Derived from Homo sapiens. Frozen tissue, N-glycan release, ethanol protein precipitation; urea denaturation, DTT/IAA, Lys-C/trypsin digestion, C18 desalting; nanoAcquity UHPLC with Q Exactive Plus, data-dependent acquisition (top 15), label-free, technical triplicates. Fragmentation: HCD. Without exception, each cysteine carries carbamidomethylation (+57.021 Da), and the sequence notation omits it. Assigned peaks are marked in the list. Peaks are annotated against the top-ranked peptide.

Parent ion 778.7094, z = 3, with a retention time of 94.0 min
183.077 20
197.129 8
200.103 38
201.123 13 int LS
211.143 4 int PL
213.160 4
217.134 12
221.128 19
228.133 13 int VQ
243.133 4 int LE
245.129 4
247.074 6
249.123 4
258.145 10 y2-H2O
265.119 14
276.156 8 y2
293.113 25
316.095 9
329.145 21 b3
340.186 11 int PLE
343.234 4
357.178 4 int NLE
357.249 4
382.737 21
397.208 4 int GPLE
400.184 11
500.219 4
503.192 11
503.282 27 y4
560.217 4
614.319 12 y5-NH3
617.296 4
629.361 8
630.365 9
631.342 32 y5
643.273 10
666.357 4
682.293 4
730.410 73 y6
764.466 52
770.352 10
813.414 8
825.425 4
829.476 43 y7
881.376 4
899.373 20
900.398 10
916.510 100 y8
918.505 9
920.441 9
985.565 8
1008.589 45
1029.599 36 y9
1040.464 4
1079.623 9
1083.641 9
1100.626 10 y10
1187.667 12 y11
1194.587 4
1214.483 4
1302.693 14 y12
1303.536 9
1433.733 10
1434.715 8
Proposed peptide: QEACGPLEM[+15.9949]DSALSVVQNLEK
Estimated probability: 85%
Close rivals: n/a
PTMs: oxidation on M9 | Calculated monoisotopic mass: 2333.0879 Da | Mass error: +7.9 ppm | Matched intensity: 47% | Bonds covered: 11 of 20 | Species: Homo sapiens | Observed mass: 2333.106 Da